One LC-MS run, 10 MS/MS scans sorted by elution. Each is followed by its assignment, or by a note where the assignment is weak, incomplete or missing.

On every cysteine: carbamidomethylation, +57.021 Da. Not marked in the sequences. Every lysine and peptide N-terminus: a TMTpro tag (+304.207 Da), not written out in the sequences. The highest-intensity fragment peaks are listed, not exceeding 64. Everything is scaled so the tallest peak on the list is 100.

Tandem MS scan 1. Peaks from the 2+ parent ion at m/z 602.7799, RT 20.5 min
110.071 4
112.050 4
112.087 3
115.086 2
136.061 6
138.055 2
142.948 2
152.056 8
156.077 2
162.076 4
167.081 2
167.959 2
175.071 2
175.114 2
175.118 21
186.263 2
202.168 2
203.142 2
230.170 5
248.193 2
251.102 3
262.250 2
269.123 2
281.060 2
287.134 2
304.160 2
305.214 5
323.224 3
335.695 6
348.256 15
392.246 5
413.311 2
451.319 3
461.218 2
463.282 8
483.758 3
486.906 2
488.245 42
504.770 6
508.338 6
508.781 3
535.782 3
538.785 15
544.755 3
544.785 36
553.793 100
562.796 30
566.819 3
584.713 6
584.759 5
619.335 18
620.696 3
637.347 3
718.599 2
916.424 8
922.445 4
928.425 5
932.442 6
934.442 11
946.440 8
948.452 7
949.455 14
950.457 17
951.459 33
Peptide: ASSS[Phospho]SPER
Confidence: low
Also possible: ASSSS[Phospho]PER, very low; ASS[Phospho]SSPER, very low
These differ only in where the modification sits.
Identified fragments, taking the likeliest candidate: 553.793 is p-H3PO4 2+, 488.245 is y4, 175.118 is y1, 619.335 is b4-H3PO4, 348.256 is a1, 463.282 is b2, 305.214 is intact tag, 112.087 is imm. R-NH3, 304.160 is y2, 287.134 is y2-NH3

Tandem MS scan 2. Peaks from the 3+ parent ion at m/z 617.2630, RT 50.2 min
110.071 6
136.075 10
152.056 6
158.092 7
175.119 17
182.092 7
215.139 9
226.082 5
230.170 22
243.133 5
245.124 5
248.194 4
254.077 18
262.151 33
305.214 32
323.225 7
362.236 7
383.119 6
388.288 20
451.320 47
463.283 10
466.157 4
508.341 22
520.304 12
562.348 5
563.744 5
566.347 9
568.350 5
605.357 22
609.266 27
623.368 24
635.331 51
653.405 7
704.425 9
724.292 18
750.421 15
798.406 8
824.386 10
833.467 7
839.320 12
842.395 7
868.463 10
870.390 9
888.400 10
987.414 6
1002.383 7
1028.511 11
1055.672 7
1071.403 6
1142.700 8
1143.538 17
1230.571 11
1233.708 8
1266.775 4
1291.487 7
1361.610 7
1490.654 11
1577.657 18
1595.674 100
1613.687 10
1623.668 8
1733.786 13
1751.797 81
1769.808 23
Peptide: RGYS[Phospho]YDDSMESR
Confidence: high
Also possible: nothing close
Identified fragments: 262.151 is y2, 305.214 is intact tag, 609.266 is y5, 724.292 is y6, 175.119 is y1, 1143.538 is b7-H3PO4, 750.421 is b4-H3PO4, 839.320 is y7, 1490.654 is b10-H3PO4, 1028.511 is b6-H3PO4, 1230.571 is b8-H3PO4, 136.075 is imm. Y, 653.405 is a3, 1361.610 is b9-H3PO4, 1002.383 is y8, 158.092 is y1-NH3, 1291.487 is y11-H3PO4, 1071.403 is y9-H3PO4, 245.124 is y2-NH3, 563.744 is b6 2+

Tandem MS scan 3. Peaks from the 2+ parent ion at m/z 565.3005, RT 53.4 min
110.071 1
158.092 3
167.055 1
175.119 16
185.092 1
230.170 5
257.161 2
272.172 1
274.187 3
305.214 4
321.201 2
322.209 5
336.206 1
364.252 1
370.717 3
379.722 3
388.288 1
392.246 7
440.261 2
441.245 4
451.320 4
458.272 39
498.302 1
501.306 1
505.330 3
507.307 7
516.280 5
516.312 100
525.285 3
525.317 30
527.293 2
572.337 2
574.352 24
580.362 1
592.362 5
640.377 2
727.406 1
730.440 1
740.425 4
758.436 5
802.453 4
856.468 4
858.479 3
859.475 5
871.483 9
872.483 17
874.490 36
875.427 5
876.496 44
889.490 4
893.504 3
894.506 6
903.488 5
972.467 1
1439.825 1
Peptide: SLS[Phospho]PSVR
Confidence: high
Also possible: nothing close
Identified fragments: 516.312 is p-H3PO4 2+, 458.272 is y4, 574.352 is b3-H3PO4, 175.119 is y1, 392.246 is b1, 758.436 is b5-H3PO4, 441.245 is y4-NH3, 305.214 is intact tag, 274.187 is y2, 505.330 is b2, 158.092 is y1-NH3, 257.161 is y2-NH3, 440.261 is y4-H2O, 527.293 is y5-H3PO4, 640.377 is y6-H3PO4, 185.092 is internal PS, 364.252 is a1

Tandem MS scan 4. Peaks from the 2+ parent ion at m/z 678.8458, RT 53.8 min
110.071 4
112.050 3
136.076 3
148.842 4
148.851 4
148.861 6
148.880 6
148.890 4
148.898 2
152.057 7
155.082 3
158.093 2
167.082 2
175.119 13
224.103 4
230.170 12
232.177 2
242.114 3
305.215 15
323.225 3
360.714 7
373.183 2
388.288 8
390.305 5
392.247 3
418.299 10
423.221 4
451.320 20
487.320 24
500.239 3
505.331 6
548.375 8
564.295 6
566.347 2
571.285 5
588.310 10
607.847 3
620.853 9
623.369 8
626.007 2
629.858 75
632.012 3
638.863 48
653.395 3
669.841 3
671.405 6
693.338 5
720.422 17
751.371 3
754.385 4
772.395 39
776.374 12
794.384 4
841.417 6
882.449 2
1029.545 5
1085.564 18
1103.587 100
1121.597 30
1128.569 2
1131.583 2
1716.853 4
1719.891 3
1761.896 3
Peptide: LS[Phospho]PSPTSQR
Confidence: high
Also possible: nothing close
Identified fragments: 629.858 is p-H3PO4 2+, 772.395 is y7, 487.320 is b2-H3PO4, 305.215 is intact tag, 175.119 is y1, 588.310 is y5, 418.299 is b1, 671.405 is b4-H3PO4, 841.417 is y8-H3PO4, 571.285 is y5-NH3, 390.305 is a1, 754.385 is y7-H2O, 669.841 is p-H2O 2+, 751.371 is b4-H2O, 158.093 is y1-NH3, 373.183 is y3-NH3

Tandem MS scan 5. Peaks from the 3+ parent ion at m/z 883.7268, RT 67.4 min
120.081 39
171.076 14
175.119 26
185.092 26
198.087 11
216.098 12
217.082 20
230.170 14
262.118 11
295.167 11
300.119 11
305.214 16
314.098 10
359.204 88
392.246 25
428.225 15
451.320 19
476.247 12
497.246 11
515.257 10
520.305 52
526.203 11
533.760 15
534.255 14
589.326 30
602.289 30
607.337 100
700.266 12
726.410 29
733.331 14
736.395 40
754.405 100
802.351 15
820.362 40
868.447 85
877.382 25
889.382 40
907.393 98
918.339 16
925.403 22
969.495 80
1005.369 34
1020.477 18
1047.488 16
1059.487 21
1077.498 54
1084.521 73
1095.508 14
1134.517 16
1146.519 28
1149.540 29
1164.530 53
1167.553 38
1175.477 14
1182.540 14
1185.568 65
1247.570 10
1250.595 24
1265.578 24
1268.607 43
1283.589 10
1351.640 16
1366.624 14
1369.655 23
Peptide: SQSFNTDTTTSGISSMSSS[Phospho]PSR
Confidence: high
Also possible: nothing close
Identified fragments: 754.405 is b4, 607.337 is b3, 907.393 is y9-H3PO4, 359.204 is y3, 868.447 is b5, 969.495 is b6, 1084.521 is b7, 1185.568 is b8, 1077.498 is y11-H3PO4, 1164.530 is y12-H3PO4, 520.305 is b2, 1268.607 is b9-H2O, 736.395 is b4-H2O, 820.362 is y8-H3PO4, 120.081 is imm. F, 1167.553 is b8-H2O, 1005.369 is y9, 602.289 is y6-H3PO4, 589.326 is b3-H2O, 726.410 is a4, 185.092 is internal PS, 175.119 is y1, 392.246 is b1, 1265.578 is y13-H3PO4, 1369.655 is b10-H2O, 217.082 is internal TD, 1020.477 is y10-H3PO4, 918.339 is y8, 305.214 is intact tag, 428.225 is y4-H3PO4, 1366.624 is y14-H3PO4, 733.331 is y7-H3PO4, 1175.477 is y11, 216.098 is internal QS, 700.266 is y6, 198.087 is internal QS-H2O, 526.203 is y4, 262.118 is internal FN, 515.257 is y5-H3PO4

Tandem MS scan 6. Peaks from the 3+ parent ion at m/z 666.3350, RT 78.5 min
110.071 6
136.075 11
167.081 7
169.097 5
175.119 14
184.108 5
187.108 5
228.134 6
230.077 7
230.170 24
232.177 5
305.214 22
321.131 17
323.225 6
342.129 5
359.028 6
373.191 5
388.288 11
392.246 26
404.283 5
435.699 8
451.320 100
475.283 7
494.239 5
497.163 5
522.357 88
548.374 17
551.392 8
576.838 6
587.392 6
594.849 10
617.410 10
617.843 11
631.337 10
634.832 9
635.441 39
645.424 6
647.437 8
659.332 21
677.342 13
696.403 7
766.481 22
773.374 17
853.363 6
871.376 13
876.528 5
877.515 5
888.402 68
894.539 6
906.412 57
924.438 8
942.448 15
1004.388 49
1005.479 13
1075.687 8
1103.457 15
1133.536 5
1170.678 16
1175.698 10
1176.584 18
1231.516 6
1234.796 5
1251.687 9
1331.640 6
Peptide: SSS[Phospho]ENDVQMLAK
Confidence: low
Also possible: SS[Phospho]SENDVQMLAK, low
These differ only in where the modification sits.
Identified fragments, taking the likeliest candidate: 451.320 is y1, 522.357 is y2, 906.412 is b6-H3PO4, 1004.388 is b6, 635.441 is y3, 392.246 is b1, 766.481 is y4, 305.214 is intact tag, 1103.457 is b7, 1005.479 is b7-H3PO4, 677.342 is b4-H3PO4, 230.077 is internal ND, 894.539 is y5, 1231.516 is b8, 228.134 is internal VQ, 877.515 is y5-NH3, 373.191 is internal QML, 1133.536 is b8-H3PO4

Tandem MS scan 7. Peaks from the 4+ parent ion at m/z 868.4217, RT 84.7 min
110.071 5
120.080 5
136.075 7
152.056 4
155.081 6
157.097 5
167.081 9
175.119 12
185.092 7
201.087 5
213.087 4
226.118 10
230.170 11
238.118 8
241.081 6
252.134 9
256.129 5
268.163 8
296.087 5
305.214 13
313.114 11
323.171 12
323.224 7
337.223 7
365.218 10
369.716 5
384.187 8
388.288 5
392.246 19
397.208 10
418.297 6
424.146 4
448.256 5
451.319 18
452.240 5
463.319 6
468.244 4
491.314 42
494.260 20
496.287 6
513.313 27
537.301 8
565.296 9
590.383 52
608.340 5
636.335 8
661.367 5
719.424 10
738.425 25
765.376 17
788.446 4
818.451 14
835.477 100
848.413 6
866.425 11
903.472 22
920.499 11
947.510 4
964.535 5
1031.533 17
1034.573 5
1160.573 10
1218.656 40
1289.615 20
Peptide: SVVES[Phospho]DQEEPPGLEAAETPSAQPPQPLQR
Confidence: high
Also possible: nothing close
Identified fragments: 835.477 is y7, 590.383 is b3, 491.314 is b2, 1218.656 is y11, 513.313 is y4, 738.425 is y6, 903.472 is b6-H3PO4, 494.260 is internal PPGLE, 1289.615 is b9-H3PO4, 392.246 is b1, 1031.533 is b7-H3PO4, 818.451 is y7-NH3, 305.214 is intact tag, 175.119 is y1, 323.171 is internal QPP, 1160.573 is b8-H3PO4, 365.218 is internal PPGL, 397.208 is internal PGLE, 226.118 is internal QP, 719.424 is b4, 252.134 is internal PPG, 565.296 is internal PPGLEA, 167.081 is internal PS-H2O, 384.187 is internal PSAQ, 268.163 is internal PGL, 238.118 is internal PSA-H2O, 185.092 is internal PS, 496.287 is y4-NH3, 463.319 is a2, 155.081 is internal PG, 256.129 is internal PSA, 157.097 is internal PS-CO, 369.716 is y6 2+, 661.367 is internal PPQPLQ, 201.087 is internal EA, 1034.573 is y9, 788.446 is b5-H3PO4, 468.244 is internal PGLEA

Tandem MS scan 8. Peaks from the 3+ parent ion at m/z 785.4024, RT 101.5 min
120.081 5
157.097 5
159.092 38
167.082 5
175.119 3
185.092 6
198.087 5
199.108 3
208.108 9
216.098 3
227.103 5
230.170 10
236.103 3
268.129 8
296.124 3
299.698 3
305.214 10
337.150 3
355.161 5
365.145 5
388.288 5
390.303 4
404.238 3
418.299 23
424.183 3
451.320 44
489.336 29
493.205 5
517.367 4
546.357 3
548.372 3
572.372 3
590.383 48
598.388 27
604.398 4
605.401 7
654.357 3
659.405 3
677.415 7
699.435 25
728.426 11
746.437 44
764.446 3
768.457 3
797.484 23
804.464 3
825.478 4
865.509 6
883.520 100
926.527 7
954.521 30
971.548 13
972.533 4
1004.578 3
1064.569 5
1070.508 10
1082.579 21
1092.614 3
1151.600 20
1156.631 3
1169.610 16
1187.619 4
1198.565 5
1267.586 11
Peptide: LATSS[Phospho]PEQSWPSTFK
Confidence: high
Also possible: nothing close
Identified fragments: 883.520 is y5, 590.383 is b3, 451.320 is y1, 746.437 is b5-H3PO4, 159.092 is imm. W, 489.336 is b2, 598.388 is y2, 699.435 is y3, 418.299 is b1, 1267.586 is b9-H2O, 1070.508 is b7, 305.214 is intact tag, 677.415 is b4, 865.509 is y5-H2O, 185.092 is internal PS, 355.161 is internal PEQ, 167.082 is internal PS-H2O, 227.103 is internal PE, 198.087 is internal QS-H2O, 157.097 is internal PS-CO, 1198.565 is b8, 120.081 is imm. F, 1187.619 is b9-H3PO4, 390.303 is a1, 972.533 is b7-H3PO4, 659.405 is b4-H2O, 216.098 is internal QS, 199.108 is internal PE-CO, 1156.631 is y7, 572.372 is b3-H2O, 337.150 is internal PEQ-H2O, 299.698 is y2 2+, 768.457 is y4-H2O

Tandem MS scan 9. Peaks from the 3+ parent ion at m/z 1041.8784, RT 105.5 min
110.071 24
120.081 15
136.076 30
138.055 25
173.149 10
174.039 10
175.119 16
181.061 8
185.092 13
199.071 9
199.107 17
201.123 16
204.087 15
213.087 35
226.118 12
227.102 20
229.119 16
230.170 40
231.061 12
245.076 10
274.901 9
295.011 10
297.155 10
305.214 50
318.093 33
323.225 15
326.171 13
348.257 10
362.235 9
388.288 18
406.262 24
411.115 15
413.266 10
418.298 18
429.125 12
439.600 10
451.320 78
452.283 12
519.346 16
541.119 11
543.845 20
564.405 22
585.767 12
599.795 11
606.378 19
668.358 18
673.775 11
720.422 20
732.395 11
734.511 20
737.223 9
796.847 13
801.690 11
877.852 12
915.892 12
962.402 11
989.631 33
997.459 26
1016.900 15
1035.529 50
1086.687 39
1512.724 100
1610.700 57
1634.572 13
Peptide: RSDSSGGY[Phospho]TLSDVIQSPPSAGLLK
Confidence: very low
Also possible: RSDSSGGYTLSDVIQS[Phospho]PPSAGLLK, very low; RSDSSGGYT[Phospho]LSDVIQSPPSAGLLK, very low; RSDSSGGYTLS[Phospho]DVIQSPPSAGLLK, very low
These differ only in where the modification sits.
Identified fragments, taking the likeliest candidate: 451.320 is y1, 1610.700 is b12, 305.214 is intact tag, 1086.687 is y8, 989.631 is y7, 136.076 is imm. Y, 564.405 is y2, 734.511 is y4, 543.845 is y8 2+, 796.847 is b12-H2O 2+, 732.395 is b4-H2O

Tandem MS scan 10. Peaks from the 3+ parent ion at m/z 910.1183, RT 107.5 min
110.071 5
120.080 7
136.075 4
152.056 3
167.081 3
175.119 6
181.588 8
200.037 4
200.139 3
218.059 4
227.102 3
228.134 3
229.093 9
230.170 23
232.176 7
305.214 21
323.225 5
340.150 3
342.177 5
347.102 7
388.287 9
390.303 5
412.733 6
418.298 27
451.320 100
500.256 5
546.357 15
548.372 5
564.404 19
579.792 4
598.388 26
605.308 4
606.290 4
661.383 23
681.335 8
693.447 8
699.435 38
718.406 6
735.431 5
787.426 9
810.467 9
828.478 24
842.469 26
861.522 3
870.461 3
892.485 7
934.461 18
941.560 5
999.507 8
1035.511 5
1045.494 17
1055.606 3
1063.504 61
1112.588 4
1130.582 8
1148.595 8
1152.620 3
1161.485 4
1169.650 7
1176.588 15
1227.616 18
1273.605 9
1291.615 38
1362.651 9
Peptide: LQDGS[Phospho]M[Oxidation]EIDAVNNLETFK
Confidence: high
Also possible: nothing close
Identified fragments: 451.320 is y1, 1063.504 is b7-H3PO4, 699.435 is y3, 1291.615 is b9-H3PO4, 418.298 is b1, 598.388 is y2, 828.478 is y4, 661.383 is b3, 305.214 is intact tag, 934.461 is b6-H3PO4, 546.357 is b2, 1176.588 is b8-H3PO4, 1362.651 is b10-H3PO4, 229.093 is internal NN, 787.426 is b5-H3PO4, 810.467 is y4-H2O, 1169.650 is y7, 120.080 is imm. F, 718.406 is b4, 390.303 is a1, 941.560 is y5, 342.177 is internal NNL, 1161.485 is b7, 1055.606 is y6, 200.139 is internal NL-CO, 1152.620 is y7-NH3, 228.134 is internal NL

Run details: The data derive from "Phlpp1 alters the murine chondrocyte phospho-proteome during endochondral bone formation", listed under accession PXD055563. Sample source (organism): Mus musculus. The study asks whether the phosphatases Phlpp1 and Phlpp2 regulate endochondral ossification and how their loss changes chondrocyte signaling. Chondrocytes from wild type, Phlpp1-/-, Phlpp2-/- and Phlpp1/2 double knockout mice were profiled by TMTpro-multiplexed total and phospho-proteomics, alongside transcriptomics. Experimental condition: material: chondrocytes; extract: phosphopeptide enriched (Fe-NTA); fraction: 05. Digestion was done with trypsin. Mass spectrometer used: Orbitrap Fusion Lumos.